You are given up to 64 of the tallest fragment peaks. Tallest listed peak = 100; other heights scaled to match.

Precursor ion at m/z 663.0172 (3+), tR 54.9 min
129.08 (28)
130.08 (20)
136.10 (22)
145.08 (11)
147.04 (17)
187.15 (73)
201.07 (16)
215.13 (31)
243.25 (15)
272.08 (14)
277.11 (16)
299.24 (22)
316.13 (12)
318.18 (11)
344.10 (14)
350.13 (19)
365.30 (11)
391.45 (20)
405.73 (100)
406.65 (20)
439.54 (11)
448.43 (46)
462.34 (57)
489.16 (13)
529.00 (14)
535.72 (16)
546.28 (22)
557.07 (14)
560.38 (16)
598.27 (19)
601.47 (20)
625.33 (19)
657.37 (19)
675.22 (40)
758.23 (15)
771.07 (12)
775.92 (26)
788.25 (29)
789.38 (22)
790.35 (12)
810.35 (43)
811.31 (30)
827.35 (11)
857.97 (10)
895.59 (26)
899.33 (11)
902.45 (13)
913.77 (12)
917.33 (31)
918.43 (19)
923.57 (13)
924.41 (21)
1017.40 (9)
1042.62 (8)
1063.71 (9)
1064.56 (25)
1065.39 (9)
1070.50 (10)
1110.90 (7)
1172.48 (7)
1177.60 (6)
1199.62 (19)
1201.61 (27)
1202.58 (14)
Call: AHRFLGQLFEIEGNVEK
Estimated confidence: 0.99
PTMs: none
Calculated monoisotopic mass: 1986.0323 Da
Precursor mass error: -1.3 ppm
Bonds covered: 10 of 16
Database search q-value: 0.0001
Neutral mass: 1986.030 Da
Residues the ladder does not order: A1-R3, F4-L5, G6-Q7, N14-E16
Labelled peaks:
129.08 (28) = y1-H2O
130.08 (20) = ?
136.10 (22) = ?
145.08 (11) = ?
147.04 (17) = y1
187.15 (73) = ?
201.07 (16) = ?
215.13 (31) = ?
243.25 (15) = ?
272.08 (14) = ?
277.11 (16) = ?
299.24 (22) = ?
316.13 (12) = ?
318.18 (11) = ?
344.10 (14) = ?
350.13 (19) = ?
365.30 (11) = b3
391.45 (20) = ?
405.73 (100) = b7++
406.65 (20) = ?
439.54 (11) = ?
448.43 (46) = ?
462.34 (57) = b8++
489.16 (13) = y4
529.00 (14) = ?
535.72 (16) = b9++
546.28 (22) = y5
557.07 (14) = ?
560.38 (16) = ?
598.27 (19) = ?
601.47 (20) = ?
625.33 (19) = b5
657.37 (19) = ?
675.22 (40) = y6
758.23 (15) = ?
771.07 (12) = ?
775.92 (26) = ?
788.25 (29) = y7
789.38 (22) = ?
790.35 (12) = ?
810.35 (43) = b7
811.31 (30) = ?
827.35 (11) = ?
857.97 (10) = ?
895.59 (26) = ?
899.33 (11) = ?
902.45 (13) = ?
913.77 (12) = ?
917.33 (31) = y8
918.43 (19) = y8 13C
923.57 (13) = b8
924.41 (21) = ?
1017.40 (9) = ?
1042.62 (8) = ?
1063.71 (9) = ?
1064.56 (25) = y9
1065.39 (9) = y9 13C
1070.50 (10) = b9
1110.90 (7) = ?
1172.48 (7) = ?
1177.60 (6) = y10
1199.62 (19) = b10
1201.61 (27) = ?
1202.58 (14) = ?

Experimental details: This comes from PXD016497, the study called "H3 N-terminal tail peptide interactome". Biological source: Xenopus laevis. Sample details: material: egg extract; extract: biotinylated H3.3 N-terminal tail peptide pull-down, streptavidin beads. The protease here was trypsin. Acquired on Orbitrap Fusion with HCD. Fragment tolerance: 0.5 m/z.